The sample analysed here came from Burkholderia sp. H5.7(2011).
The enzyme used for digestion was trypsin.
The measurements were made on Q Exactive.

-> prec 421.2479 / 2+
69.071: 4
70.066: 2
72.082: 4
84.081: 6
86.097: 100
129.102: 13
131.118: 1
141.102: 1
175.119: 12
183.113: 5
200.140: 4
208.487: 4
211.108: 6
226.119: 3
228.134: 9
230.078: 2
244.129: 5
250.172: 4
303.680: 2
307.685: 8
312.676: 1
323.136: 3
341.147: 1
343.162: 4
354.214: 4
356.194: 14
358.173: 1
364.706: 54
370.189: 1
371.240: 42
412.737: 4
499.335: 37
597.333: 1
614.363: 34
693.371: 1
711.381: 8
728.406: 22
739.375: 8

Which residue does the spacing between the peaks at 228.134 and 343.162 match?
Difference 115.028, in line with aspartate (D) (residue mass 115.027).

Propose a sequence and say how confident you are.
* INDKPVR, probability 99%

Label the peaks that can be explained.
175.119 y1 +R | 371.240 y3 +PV | 499.335 y4 +K | 250.172 y4++ | 614.363 y5 +D | 307.685 y5++ | 728.406 y6 +N | 364.706 y6++ | 228.134 b2 +IN | 343.162 b3 +D | 354.214 y3-NH3 | 597.333 y5-NH3 | 711.381 y6-NH3 | 356.194 y6-NH3++ | 211.108 b2-NH3 | 200.140 a2 | 412.737 precursor-NH3++ | 230.078 ND internal | 244.129 DK internal | 358.173 NDK internal | 70.066 immonium P | 72.082 immonium V | 84.081 immonium K-NH3 | 86.097 immonium L/I